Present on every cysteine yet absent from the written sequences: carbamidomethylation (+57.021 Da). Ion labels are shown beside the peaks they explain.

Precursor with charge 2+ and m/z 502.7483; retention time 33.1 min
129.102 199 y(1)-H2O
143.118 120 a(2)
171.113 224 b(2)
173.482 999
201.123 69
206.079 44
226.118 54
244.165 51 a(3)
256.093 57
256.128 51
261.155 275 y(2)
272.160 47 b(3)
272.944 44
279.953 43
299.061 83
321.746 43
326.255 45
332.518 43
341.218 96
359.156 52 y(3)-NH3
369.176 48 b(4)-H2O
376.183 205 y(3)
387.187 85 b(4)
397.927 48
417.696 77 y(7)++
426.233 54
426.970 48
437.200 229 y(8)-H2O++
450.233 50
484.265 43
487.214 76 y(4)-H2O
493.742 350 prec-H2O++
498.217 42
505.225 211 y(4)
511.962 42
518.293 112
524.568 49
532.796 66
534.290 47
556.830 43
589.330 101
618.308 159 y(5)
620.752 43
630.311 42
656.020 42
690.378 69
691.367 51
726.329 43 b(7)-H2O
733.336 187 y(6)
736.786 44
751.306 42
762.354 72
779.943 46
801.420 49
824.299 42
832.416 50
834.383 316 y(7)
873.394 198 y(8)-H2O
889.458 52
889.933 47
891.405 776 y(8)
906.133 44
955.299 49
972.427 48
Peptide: IGTDIEDNK
Estimated probability: 99%
PTMs: none | Calculated mass: 1003.4822 Da | Error: -0.2 ppm | Explained intensity: 55% | Bond coverage: 7 of 8 | Protein match: Uncharacterized protein (CHLRE_03g207700v5, A8IX41) | Protein positions: 266-274 | Protein's organism: Chlamydomonas reinhardtii | Observed mass: 1003.482 Da

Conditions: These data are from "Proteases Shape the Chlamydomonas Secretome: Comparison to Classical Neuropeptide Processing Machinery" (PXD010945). The sample is from Chlamydomonas reinhardtii. The sample: material: soluble secretome of mating gametes; extract: SDS-PAGE gel slice, tryptic digest. Peptides were generated by digestion with trypsin. The measurements used Orbitrap Fusion as the mass spectrometer and HCD for fragmentation.